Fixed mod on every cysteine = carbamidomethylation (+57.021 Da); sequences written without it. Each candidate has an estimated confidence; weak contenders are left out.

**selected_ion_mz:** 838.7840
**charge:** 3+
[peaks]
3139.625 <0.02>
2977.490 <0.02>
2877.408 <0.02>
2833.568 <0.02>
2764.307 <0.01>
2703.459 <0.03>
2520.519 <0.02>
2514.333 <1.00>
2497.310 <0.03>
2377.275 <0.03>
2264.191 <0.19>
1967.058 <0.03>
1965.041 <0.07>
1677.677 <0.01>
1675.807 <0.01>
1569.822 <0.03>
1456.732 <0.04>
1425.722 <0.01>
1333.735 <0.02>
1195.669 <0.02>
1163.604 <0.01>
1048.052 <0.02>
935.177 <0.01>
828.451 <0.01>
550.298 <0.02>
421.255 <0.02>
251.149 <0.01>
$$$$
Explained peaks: parent = 2514.333, y19 = 2264.191, y16 = 1965.041, b13 = 1456.732, b14 = 1569.822, y20 = 2377.275, b5 = 550.298, y9 = 1195.669, b4 = 421.255, b2 = 251.149
Rank 1: HIGIEPSLATYHHIIHLFYPR
Est. probability: 0.90
Close rivals: -
Modifications: none
Monoisotopic mass: 2513.3332 Da
Bonds covered: 7 of 20
Protein: Small ribosomal subunit protein mS39 (Ptcd3, Q14C51)
Location: 361-381
Residues whose order the peaks leave open: G3-I4, P6-H12, I15-R21

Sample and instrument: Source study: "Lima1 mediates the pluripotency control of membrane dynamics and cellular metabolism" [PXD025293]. organism=Mus musculus. Conditions of this sample: treatment: proximity-dependent biotinylation of Lima1 interactors; extract: anti-biotin antibody enrichment of biotinylated peptides. Proteins were proteolysed with trypsin. Instrument used: timsTOF Pro. Charge deconvolution was applied to those fragments whose charge was readable.